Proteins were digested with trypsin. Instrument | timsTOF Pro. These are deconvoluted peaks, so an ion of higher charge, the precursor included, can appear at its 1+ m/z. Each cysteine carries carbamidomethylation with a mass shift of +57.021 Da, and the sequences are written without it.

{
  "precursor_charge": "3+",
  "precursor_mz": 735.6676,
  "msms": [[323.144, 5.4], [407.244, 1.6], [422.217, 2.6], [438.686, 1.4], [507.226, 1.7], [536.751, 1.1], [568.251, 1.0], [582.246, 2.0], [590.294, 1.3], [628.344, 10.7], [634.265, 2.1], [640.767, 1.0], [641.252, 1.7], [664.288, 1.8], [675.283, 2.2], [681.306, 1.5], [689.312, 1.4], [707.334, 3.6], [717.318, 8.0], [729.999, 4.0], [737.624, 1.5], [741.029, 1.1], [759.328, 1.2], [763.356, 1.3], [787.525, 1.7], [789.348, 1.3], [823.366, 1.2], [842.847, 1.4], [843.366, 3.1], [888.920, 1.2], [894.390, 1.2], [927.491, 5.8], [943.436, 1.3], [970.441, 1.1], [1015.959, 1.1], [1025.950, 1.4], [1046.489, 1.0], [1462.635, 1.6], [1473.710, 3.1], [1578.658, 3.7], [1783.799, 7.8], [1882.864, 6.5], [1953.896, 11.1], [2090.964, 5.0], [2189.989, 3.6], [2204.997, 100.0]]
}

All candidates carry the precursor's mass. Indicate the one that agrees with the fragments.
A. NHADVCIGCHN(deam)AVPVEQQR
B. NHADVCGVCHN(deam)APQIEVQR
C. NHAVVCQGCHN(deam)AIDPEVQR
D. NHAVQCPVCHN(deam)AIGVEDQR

Candidate C.

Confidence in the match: almost certain, 98%
Assigned peaks: 2204.997 -> precursor; 1953.896 -> y17; 628.344 -> y5; 1783.799 -> y15; 1882.864 -> y16; 927.491 -> y8; 323.144 -> b3; 2090.964 -> y18; 729.999 -> precursor-NH3^3; 422.217 -> b4; 675.283 -> b12^2; 582.246 -> b10^2; 664.288 -> b6-NH3; 1462.635 -> b13; 407.244 -> int HAVV; 681.306 -> b6; 789.348 -> b14^2; 590.294 -> y10^2; 1015.959 -> b18^2